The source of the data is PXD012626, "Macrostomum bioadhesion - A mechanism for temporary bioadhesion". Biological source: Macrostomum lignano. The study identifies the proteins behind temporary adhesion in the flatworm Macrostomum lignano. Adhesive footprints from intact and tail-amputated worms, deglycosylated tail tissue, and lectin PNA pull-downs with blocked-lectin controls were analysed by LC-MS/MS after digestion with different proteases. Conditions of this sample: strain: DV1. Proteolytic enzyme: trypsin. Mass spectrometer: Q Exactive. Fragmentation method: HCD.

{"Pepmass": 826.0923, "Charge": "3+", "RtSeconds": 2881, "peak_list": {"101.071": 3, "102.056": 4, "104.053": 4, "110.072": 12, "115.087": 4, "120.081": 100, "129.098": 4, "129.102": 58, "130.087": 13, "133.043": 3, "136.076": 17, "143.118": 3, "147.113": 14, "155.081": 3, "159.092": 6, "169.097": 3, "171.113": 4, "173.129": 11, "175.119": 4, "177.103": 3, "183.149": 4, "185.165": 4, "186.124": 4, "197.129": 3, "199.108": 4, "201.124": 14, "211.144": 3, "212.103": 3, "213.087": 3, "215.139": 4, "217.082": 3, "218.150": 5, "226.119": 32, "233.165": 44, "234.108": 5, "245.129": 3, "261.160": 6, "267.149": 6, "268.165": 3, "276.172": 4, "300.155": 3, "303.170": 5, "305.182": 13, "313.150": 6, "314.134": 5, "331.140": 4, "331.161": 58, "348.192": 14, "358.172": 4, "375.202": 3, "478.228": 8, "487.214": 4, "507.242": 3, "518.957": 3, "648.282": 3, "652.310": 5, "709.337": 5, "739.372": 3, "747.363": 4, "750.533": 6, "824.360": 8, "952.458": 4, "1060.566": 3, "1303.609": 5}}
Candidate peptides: {"FINDKEITVIGFFKDTTSDSAK": "99%"}
Mods: none; Molecular formula: C112H174N26O37; Calculated mass: 2475.2533 Da; Precursor error: +0.7 ppm; Explained intensity: 57%; Neutral mass: 2475.255 Da
Matched peaks: 147.113 [y(1)], 218.150 [y(2)], 305.182 [y(3)], 507.242 [y(5)], 709.337 [y(7)], 824.360 [y(8)], 952.458 [y(9)], 1303.609 [y(12)], 652.310 [y(12)^2], 739.372 [y(20)^3], 261.160 [b(2)], 375.202 [b(3)], 747.363 [b(6)], 1060.566 [b(9)], 129.102 [y(1)-H2O], 130.087 [y(1)-NH3], 201.124 [y(2)-NH3], 358.172 [b(3)-NH3], 233.165 [a(2)], 143.118 [int IG-CO], 171.113 [int IG], 197.129 [int IT-H2O], 215.139 [int IT], 217.082 [int DT], 276.172 [int FK], 487.214 [int NDKE], 102.056 [imm E], 120.081 [imm F]